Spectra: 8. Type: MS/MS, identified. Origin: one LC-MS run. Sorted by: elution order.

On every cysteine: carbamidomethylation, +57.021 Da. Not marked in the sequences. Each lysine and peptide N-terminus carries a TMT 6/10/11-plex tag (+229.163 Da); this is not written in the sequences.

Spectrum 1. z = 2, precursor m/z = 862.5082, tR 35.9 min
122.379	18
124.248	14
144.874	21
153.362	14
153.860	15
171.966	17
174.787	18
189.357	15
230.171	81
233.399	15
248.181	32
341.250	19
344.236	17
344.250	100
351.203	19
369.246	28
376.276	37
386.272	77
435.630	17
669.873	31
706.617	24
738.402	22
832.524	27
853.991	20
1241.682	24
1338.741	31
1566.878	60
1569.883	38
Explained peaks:
376.276: y1
738.402: y4
1241.682: y9
1338.741: y10
669.873: y10++
386.272: b1
832.524: b6-NH3
853.991: prec-NH3++
351.203: internal PPGV
230.171: intact tag
Likeliest peptide: RPPGVLHCTTK
Confidence in the match: 0.90
Mods: only the fixed ones | Calculated monoisotopic mass: 1722.9969 Da | Error: +2.9 ppm | Intensity explained: 43% | Backbone bonds with an ion: 4 of 10 | Protein match: 2',3'-cyclic-nucleotide 3'-phosphodiesterase (Cnp, P16330)

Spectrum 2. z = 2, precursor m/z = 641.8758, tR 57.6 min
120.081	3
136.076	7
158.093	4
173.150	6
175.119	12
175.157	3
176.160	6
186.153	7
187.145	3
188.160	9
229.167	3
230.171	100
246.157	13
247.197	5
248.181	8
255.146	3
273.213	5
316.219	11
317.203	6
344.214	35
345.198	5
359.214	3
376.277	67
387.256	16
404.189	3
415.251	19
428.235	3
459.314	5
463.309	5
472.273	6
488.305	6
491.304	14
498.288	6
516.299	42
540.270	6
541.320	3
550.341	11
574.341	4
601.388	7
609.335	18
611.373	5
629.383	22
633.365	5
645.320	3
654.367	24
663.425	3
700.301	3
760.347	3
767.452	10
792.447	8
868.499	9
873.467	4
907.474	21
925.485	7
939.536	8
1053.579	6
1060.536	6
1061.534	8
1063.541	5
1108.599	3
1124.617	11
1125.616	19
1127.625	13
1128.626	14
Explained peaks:
376.277: y1
491.304: y2
654.367: y3
767.452: y4
868.499: y5
939.536: y6
344.214: b1
415.251: b2
516.299: b3
629.383: b4
792.447: b5
907.474: b6
498.288: b3-H2O
611.373: b4-H2O
316.219: a1
387.256: a2
488.305: a3
601.388: a4
633.365: prec-NH3++
136.076: imm Y
230.171: intact tag
Likeliest peptide: NATIYDK
Confidence in the match: 0.99
Mods: only the fixed ones | Calculated monoisotopic mass: 1281.7334 Da | Error: +2.8 ppm | Intensity explained: 62% | Backbone bonds with an ion: 6 of 6 | Protein match: Phospholipase D1 (Pld1, Q9Z280)

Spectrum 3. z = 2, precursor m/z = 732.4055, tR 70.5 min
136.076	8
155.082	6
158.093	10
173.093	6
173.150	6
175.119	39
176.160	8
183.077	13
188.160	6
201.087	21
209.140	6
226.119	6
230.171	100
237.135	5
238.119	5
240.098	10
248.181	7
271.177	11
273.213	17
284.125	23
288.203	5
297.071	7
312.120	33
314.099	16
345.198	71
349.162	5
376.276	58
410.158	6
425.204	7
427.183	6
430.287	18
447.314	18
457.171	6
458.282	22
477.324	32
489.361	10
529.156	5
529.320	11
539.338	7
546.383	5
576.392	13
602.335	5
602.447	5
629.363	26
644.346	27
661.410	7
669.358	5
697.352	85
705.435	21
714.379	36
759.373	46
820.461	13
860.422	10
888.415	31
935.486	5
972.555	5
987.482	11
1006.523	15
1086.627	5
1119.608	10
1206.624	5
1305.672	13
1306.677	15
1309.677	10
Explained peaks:
376.276: y1
477.324: y2
576.392: y3
705.435: y4
820.461: y5
935.486: y6
1006.523: y7
1119.608: y8
345.198: b1
458.282: b2
529.320: b3
644.346: b4
759.373: b5
888.415: b6
987.482: b7
430.287: a2
860.422: a6
230.171: intact tag
Likeliest peptide: DIADDEVTK
Confidence in the match: 0.99
Mods: only the fixed ones | Calculated monoisotopic mass: 1462.7921 Da | Error: +3.0 ppm | Intensity explained: 47% | Backbone bonds with an ion: 8 of 8 | Protein match: Nesprin-1 (Syne1, Q6ZWR6)

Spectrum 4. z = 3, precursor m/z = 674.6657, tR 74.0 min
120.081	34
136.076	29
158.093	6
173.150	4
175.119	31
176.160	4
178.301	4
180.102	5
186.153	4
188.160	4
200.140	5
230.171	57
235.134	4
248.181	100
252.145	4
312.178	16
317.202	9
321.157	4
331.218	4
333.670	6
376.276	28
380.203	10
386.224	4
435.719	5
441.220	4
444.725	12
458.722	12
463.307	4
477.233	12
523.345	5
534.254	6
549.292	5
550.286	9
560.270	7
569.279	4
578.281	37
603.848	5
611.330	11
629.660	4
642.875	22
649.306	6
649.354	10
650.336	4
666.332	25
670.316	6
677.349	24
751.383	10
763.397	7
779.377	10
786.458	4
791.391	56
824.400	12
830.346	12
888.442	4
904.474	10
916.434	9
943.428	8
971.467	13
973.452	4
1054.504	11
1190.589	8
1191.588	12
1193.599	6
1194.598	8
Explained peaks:
175.119: y1
312.178: y2
441.220: y3
569.279: y4
666.332: y5
333.670: y5++
824.400: y7
971.467: y8
317.202: b1
477.233: b2
578.281: b3
677.349: b4
791.391: b5
904.474: b6
158.093: y1-NH3
649.306: y5-NH3
1054.504: y9-CH4SO
560.270: b3-H2O
550.286: a3
649.354: a4
763.397: a5
120.081: imm F
230.171: intact tag
Likeliest peptide: SCTVNIM(ox)FGTPQEHR
Confidence in the match: 0.99
Mods: oxidation on M7 | Calculated monoisotopic mass: 2020.9662 Da | Error: +4.5 ppm | Intensity explained: 50% | Backbone bonds with an ion: 13 of 14 | Protein match: Nuclear receptor coactivator 5 (Ncoa5, Q91W39)

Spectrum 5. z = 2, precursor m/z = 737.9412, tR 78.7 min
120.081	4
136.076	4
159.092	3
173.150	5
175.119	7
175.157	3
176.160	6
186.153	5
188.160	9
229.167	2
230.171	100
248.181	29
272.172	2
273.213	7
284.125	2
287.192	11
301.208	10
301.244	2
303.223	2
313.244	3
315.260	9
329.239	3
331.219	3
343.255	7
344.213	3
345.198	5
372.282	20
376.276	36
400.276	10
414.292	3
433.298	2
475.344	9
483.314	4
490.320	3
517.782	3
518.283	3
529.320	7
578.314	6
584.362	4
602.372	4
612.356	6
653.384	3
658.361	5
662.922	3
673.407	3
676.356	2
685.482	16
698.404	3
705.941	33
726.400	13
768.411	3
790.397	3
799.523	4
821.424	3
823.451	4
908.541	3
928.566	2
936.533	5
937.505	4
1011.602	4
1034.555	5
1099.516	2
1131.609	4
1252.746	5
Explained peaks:
376.276: y1
475.344: y2
685.482: y4
799.523: y5
928.566: y6
287.192: b1
400.276: b2
676.356: b4
790.397: b5
1011.602: y7-CH4SO
483.314: b3-CH4SO
612.356: b4-CH4SO
726.400: b5-CH4SO
823.451: b6-CH4SO
936.533: b7-CH4SO
372.282: a2
705.941: prec-CH4SO++
230.171: intact tag
Likeliest peptide: GIM(ox)ENPIVK
Confidence in the match: 0.99
Mods: oxidation on M3 | Calculated monoisotopic mass: 1473.8631 Da | Error: +3.2 ppm | Intensity explained: 56% | Backbone bonds with an ion: 7 of 8 | Protein match: Protein PALS2 (Pals2, Q9JLB0)
Probably mixed in: ALDEYYDK/2 at m/z 737.90, with b2 414.292, b3 529.320, b4 658.361, b5 821.424, b7 1099.516

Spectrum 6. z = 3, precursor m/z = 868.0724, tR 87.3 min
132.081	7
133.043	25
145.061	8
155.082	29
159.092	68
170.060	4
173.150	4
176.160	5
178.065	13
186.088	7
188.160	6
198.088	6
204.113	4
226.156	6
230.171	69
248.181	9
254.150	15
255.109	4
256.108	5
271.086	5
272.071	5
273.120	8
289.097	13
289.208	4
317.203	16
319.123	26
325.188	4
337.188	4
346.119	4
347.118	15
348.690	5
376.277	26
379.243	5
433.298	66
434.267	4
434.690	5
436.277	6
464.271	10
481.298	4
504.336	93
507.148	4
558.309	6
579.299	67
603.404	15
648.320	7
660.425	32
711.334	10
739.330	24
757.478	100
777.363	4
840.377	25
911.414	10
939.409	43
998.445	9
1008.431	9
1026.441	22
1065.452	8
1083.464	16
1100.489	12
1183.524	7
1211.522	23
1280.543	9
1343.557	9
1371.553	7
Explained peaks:
376.277: y1
433.298: y2
504.336: y3
603.404: y4
660.425: y5
757.478: y6
379.243: y6++
317.203: b1
464.271: b2
579.299: b3
739.330: b4
939.409: b6
1026.441: b7
1083.464: b8
1211.522: b9
1371.553: b10
1008.431: b7-H2O
1065.452: b8-H2O
289.208: a1
436.277: a2
711.334: a4
911.414: a6
998.445: a7
1183.524: a9
1343.557: a10
145.061: internal SG
155.082: internal PG
186.088: internal GQ
254.150: internal PGV
255.109: internal SGQ-H2O
273.120: internal SGQ
289.097: internal QC
319.123: internal CW-CO
325.188: internal PGVA
346.119: internal GQC
347.118: internal CW
507.148: internal CWC
133.043: imm C(cam)
159.092: imm W
230.171: intact tag
Likeliest peptide: SFDCEASGQCWCQPGVAGK
Confidence in the match: 0.99
Mods: only the fixed ones | Calculated monoisotopic mass: 2601.1816 Da | Error: +5.3 ppm | Intensity explained: 85% | Backbone bonds with an ion: 15 of 18 | Protein match: Laminin subunit alpha-2 (Lama2, Q60675)

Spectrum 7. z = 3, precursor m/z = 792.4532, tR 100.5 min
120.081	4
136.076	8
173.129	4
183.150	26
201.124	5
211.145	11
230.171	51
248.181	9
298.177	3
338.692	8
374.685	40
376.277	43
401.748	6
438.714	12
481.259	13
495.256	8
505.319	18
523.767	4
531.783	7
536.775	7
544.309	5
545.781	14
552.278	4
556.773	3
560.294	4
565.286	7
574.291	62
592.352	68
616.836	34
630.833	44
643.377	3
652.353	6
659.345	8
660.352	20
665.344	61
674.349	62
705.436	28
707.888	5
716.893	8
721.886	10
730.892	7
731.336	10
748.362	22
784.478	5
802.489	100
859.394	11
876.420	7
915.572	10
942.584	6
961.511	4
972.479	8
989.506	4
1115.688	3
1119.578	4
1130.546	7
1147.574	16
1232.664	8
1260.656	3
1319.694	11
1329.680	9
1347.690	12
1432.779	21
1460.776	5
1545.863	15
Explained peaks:
376.277: y1
505.319: y2
592.352: y3
705.436: y4
802.489: y5
401.748: y5++
915.572: y6
1115.688: y8
748.362: b4
374.685: b4++
876.420: b5
438.714: b5++
989.506: b6
495.256: b6++
545.781: b7++
1147.574: b8
574.291: b8++
1260.656: b9
630.833: b9++
1347.690: b10
674.349: b10++
1460.776: b11
730.892: b11++
784.478: y5-H2O
731.336: b4-NH3
859.394: b5-NH3
972.479: b6-NH3
536.775: b7-H2O++
1130.546: b8-NH3
565.286: b8-H2O++
1329.680: b10-H2O
665.344: b10-H2O++
721.886: b11-H2O++
961.511: a6
1119.578: a8
1232.664: a9
1319.694: a10
1432.779: a11
173.129: internal LS-CO
183.150: internal LP-CO
201.124: internal LS
211.145: internal LP
298.177: internal PLS
230.171: intact tag
Likeliest peptide: CRSDQLTGLSLLPLSEK
Confidence in the match: 0.99
Mods: only the fixed ones | Calculated monoisotopic mass: 2374.3296 Da | Error: +3.4 ppm | Intensity explained: 83% | Backbone bonds with an ion: 13 of 16 | Protein match: Plectin (Plec, Q9QXS1)

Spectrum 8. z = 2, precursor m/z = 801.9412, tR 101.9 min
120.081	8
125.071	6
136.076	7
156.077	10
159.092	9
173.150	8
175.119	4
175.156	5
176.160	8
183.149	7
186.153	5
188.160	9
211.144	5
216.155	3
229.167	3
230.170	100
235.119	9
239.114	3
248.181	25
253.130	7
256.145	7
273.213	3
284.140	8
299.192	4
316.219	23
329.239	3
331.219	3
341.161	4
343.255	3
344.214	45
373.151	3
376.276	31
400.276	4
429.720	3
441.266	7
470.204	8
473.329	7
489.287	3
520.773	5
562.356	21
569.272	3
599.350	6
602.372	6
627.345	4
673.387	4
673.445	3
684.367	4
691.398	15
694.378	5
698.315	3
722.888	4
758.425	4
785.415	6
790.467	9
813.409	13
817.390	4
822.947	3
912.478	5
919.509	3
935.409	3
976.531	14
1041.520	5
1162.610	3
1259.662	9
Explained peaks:
376.276: y1
562.356: y2
691.398: y3
790.467: y4
919.509: y5
976.531: y6
1162.610: y7
1259.662: y8
344.214: b1
441.266: b2
627.345: b3
684.367: b4
813.409: b5
912.478: b6
1041.520: b7
673.387: y3-H2O
316.219: a1
599.350: a3
785.415: a5
256.145: internal PW-CO
284.140: internal PW
341.161: internal PWG
373.151: internal WGE
470.204: internal PWGE
569.272: internal PWGEV
698.315: internal PWGEVE
159.092: imm W
230.170: intact tag
Likeliest peptide: NPWGEVEWK
Confidence in the match: 0.99
Mods: only the fixed ones | Calculated monoisotopic mass: 1601.8608 Da | Error: +4.4 ppm | Intensity explained: 65% | Backbone bonds with an ion: 8 of 8 | Protein match: Calpain-1 catalytic subunit (Capn1, O35350)

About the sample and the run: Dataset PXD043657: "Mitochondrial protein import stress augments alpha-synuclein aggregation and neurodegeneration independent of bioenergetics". The sample derives from Mus musculus. Triton X-100 insoluble spinal cord fraction, EasyPep trypsin/Lys-C digestion, TMT labelling, pooled, high-pH reversed-phase fractionation into 8 fractions, 135 min nanoLC gradient, Orbitrap Fusion Lumos, MS2 at 50k resolution. Sample conditions: material: spinal cord, Triton X-100 insoluble fraction; extract: 0.5% Triton X-100 insoluble fraction. The proteins were cleaved with trypsin. The mass spectrometer was Orbitrap Fusion Lumos.